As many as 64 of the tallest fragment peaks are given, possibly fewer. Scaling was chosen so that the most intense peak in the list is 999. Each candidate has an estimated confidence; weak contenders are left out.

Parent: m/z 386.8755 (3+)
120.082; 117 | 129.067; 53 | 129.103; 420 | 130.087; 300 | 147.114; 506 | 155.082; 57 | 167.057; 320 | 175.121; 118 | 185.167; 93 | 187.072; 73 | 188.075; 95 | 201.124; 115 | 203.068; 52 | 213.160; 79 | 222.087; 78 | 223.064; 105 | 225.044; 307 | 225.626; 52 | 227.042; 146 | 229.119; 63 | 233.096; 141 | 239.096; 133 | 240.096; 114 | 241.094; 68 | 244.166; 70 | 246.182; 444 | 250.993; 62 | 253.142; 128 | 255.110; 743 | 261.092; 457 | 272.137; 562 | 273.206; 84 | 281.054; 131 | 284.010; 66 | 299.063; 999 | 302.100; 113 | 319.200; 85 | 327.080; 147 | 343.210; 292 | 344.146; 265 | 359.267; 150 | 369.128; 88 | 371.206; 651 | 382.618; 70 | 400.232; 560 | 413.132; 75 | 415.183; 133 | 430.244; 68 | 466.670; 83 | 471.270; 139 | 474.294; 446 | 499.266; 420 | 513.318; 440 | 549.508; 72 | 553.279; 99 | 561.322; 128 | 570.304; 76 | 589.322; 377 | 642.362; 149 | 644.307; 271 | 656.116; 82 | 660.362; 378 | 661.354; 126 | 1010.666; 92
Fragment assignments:
147.114  y1 +K
246.182  y2 +V
359.267  y3 +L
474.294  y4 +D
589.322  y5 +D
660.362  y6 +A
272.137  b2 +DR
371.206  b3 +V
499.266  b4 +Q
570.304  b5 +A
129.103  y1-H2O
130.087  y1-NH3
255.110  b2-NH3
553.279  b5-NH3
343.210  a3
471.270  a4
185.167  LV-CO internal
187.072  AD internal
201.124  DL-CO internal
213.160  LV internal
229.119  DL internal
302.100  ADD internal
344.146  DDL internal
415.183  ADDL internal
Rank 1: DRVQADDLVK (confidence 99%)
PTMs: none
Formula: C48H83N15O18
Share of listed intensity explained: 52%
Backbone bonds with an ion: 8 of 9
Protein match: Prolyl 3-hydroxylase 1 (P3H1, Q32P28)
Protein positions: 686-695
Species: Homo sapiens
Neutral mass: 1157.605 Da
Order taken from the database: D1-R2

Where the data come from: The sample was sourced from Homo sapiens. Digestion was done with trypsin. The technique used to fragment the peptides was HCD.